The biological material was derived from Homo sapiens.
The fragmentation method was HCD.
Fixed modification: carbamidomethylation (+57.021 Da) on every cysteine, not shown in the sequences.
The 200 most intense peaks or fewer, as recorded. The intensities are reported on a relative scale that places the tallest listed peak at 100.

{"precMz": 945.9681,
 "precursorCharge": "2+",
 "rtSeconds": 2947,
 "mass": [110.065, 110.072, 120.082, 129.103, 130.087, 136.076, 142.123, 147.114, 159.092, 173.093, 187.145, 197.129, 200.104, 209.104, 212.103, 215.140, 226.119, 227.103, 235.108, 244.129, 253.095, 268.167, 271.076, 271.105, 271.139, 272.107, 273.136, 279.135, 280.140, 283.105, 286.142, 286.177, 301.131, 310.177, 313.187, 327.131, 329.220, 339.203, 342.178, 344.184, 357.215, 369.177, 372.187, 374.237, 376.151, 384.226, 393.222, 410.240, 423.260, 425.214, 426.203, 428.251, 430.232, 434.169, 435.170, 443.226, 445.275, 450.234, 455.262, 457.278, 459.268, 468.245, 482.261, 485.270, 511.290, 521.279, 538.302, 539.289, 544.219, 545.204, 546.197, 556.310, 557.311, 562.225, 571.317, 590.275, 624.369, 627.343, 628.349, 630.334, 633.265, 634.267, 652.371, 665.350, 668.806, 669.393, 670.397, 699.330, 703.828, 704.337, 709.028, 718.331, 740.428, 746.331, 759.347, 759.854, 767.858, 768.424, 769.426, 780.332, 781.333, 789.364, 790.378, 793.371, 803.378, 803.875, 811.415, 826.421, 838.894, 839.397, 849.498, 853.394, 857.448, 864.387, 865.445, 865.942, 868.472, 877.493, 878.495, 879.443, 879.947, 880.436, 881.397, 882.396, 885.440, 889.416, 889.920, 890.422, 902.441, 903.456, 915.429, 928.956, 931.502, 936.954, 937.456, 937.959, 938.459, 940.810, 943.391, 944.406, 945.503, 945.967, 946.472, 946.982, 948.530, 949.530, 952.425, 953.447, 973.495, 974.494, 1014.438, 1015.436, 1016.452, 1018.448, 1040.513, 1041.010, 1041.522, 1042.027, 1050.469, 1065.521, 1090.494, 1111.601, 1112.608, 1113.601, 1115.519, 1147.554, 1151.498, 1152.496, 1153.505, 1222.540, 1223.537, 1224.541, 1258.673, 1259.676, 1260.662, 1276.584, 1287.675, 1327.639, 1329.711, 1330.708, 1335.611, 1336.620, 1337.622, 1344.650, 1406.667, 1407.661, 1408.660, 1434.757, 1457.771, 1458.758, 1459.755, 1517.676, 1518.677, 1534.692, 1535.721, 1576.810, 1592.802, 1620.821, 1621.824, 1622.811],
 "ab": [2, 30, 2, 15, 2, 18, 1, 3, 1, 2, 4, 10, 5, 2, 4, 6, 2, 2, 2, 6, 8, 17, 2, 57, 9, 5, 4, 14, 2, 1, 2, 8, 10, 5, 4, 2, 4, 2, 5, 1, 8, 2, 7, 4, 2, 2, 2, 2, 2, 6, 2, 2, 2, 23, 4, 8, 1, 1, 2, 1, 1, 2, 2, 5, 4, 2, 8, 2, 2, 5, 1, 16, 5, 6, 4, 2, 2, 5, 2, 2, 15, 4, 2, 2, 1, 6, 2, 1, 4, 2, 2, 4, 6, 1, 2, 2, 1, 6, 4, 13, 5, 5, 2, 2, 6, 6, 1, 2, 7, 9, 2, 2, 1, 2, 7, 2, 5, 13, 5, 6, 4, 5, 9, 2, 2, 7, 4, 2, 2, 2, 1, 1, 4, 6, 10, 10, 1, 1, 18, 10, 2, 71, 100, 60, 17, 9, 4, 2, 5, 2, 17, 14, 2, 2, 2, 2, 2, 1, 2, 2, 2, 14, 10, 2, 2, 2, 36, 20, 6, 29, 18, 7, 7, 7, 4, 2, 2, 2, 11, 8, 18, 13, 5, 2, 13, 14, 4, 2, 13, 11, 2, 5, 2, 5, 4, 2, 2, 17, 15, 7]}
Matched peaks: p++ isotope at 946.472 | p++ at 945.967 | p++ 2nd isotope at 946.982 | y2 at 271.105 | y9 at 1151.498 | immonium H at 110.072 | y10 at 1222.540 | y3 at 434.169 | y9 isotope at 1152.496 | y11 at 1335.611 | y10 isotope at 1223.537 | y7 at 943.391 | immonium Y at 136.076 | b15 at 1620.821 | y8 at 1014.438 | b3-H2O at 268.167 | b10 at 948.530 | b6 at 556.310 | b15 isotope at 1621.824 | y5 at 633.265 | y8 isotope at 1015.436 | y12 isotope at 1407.661 | b11 at 1111.601 | b14 at 1457.771 | b9 at 877.493 | y12 at 1406.667 | y11 isotope at 1336.620 | y6 at 780.332 | b13 at 1329.711 | int(YH) at 301.131 | b11 isotope at 1112.608 | p-NH3++ isotope at 937.959 | b2-H2O at 197.129 | p-NH3++ at 937.456 | y15++ isotope at 839.397 | b10 isotope at 949.530 | int(AAQ) at 271.139 | b13 isotope at 1330.708 | b6-H2O at 538.302 | b4 at 357.215 | y2-H2O at 253.095 | b3 at 286.177 | b12 at 1258.673 | b12 isotope at 1259.676 | y10 2nd isotope at 1224.541 | int(TAAQ) at 372.187 | y15++ at 838.894 | y16++ at 889.416 | p-H2O++ at 936.954 | y4 at 562.225 | y14++ at 803.378 | b2 at 215.140 | b7 at 669.393 | b8 at 740.428 | y14++ isotope at 803.875 | b16++ at 879.443 | int(TAA) at 244.129 | y9 2nd isotope at 1153.505 | b5 at 485.270 | b9 isotope at 878.495 | y2 isotope at 272.107 | int(AQ) at 200.104 | y13-NH3 at 1517.676 | int(AAQA) at 342.178 | y11 2nd isotope at 1337.622 | y4-NH3 at 545.204 | b6 isotope at 557.311 | y6 isotope at 781.333 | y13 at 1534.692 | y16++ isotope at 889.920 | y3 isotope at 435.170 | b10-NH3 at 931.502 | a4 at 329.220 | a2 at 187.145 | int(QAL) at 313.187 | y12 2nd isotope at 1408.660 | y12++ at 703.828 | y5 isotope at 634.267 | b16++ isotope at 879.947 | int(YH-CO) at 273.136 | b4-H2O at 339.203 | y13-NH3++ at 759.347 | int(AQAL) at 384.226 | a9 at 849.498 | y4-H2O at 544.219 | b7-NH3 at 652.371 | y13-NH3++ isotope at 759.854 | b5-NH3 at 468.245 | y13-NH3 isotope at 1518.677 | b6-NH3 at 539.289 | int(AY) at 235.108 | immonium F at 120.082 | int(TA) at 173.093 | int(TAA-H2O) at 226.119 | int(AHA) at 280.140 | b7 isotope at 670.397 | int(AH) at 209.104 | b13++ at 665.350 | y16++ 2nd isotope at 890.422 | p-NH3++ 2nd isotope at 938.459 | a5 at 457.278 | y13++ at 767.858
Likeliest peptide: ITAAQALAHAYFAQYHD, high, 99%
Chemical formula: C87H123N23O25
Protein's organism: Homo sapiens
Order taken from the database: none